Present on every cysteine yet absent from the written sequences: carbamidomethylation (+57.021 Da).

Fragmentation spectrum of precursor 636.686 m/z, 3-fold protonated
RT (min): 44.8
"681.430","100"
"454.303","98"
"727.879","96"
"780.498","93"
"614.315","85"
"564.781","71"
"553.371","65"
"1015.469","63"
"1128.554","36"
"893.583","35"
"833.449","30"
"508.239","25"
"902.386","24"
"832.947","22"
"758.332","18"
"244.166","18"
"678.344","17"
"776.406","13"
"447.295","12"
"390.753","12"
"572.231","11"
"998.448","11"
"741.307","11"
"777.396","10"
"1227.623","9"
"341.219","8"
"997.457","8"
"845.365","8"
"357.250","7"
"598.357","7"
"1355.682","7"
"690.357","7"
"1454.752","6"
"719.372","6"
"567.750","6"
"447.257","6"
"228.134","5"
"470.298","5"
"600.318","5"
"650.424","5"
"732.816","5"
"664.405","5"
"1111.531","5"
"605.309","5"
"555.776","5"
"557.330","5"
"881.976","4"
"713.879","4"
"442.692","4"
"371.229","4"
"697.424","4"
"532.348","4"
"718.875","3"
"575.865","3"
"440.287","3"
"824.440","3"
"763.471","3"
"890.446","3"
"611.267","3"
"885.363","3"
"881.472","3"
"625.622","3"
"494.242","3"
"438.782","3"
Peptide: LNNDDSVSGILVQVPLPK
Chance of being right: 0.99
Modified residues: none
Formula: C84H142N22O28
Matched intensity: 60%
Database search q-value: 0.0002
Organism: Staphylococcus aureus
Observed mass: 1907.036 Da
Explained peaks:
b2 228.134
y2 244.166
y6^2 341.219
y3 357.250
int SGIL 371.229
y7^2 390.753
y8-NH3^2 438.782
int LVQV 440.287
y8^2 447.295
y4 454.303
y10^2 532.348
y5 553.371
b5 572.231
y11^2 575.865
y6-NH3 664.405
y6 681.430
b7-NH3 741.307
b7 758.332
y7-NH3 763.471
y7 780.498
b8 845.365
b9-NH3 885.363
y8 893.583
b9 902.386
b10-H2O 997.457
b10-NH3 998.448
b10 1015.469
b11-NH3 1111.531
b11 1128.554
b12 1227.623
b13 1355.682
b14 1454.752

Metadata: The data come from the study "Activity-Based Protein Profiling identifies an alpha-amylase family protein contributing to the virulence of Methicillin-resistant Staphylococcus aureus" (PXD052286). Biological source: Staphylococcus aureus. Experimental condition: strain: USA300 JE2; material: cells; medium: tryptic soy agar with 100 mM MgCl2; time: 24 h growth; extract: streptavidin enrichment of probe-labelled proteins. For digestion, trypsin was used. Note that the data were acquired on LTQ Orbitrap with CID fragmentation.